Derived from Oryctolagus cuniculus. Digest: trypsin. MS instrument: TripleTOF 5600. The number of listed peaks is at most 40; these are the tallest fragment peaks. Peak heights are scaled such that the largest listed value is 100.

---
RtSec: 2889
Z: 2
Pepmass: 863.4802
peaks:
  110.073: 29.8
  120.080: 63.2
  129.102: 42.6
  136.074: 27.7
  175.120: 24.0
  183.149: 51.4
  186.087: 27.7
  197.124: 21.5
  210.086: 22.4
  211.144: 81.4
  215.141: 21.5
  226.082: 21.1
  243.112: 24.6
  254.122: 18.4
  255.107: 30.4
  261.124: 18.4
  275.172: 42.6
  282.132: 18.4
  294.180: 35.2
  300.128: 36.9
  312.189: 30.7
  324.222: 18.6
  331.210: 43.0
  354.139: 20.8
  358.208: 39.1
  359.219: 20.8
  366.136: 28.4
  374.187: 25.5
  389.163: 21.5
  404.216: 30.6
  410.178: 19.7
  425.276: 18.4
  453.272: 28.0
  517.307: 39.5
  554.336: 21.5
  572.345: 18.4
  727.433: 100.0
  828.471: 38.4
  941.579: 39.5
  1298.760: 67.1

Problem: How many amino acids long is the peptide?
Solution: 17 residues in total.

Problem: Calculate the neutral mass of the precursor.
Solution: 1724.946 Da, where the mass equals 2 times (m/z − 1.00728).

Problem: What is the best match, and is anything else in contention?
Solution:
* GNAGQPLFLTPLIEAGK: 0.99

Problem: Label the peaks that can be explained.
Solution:
275.172,y3
404.216,y4
517.307,y5
727.433,y7
828.471,y8
941.579,y9
1298.760,y12
243.112,b3
300.128,b4
129.102,y1-18
226.082,b3-17
410.178,b5-18
425.276,int(LTPL)
453.272,int(PLIE)
572.345,int(PLFLT)
120.080,immonium F

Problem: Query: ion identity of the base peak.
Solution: m/z 727.433 is due to y7, that is, the last 7 residues (PLIEAGK), charge 1+.

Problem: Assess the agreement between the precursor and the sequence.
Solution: m/z (calc) = 863.4803; error = -0.2 ppm.

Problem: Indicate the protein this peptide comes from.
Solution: Carboxypeptidase (CPVL, G1TBX4), residues 39 to 55.

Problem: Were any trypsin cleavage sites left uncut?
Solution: Zero.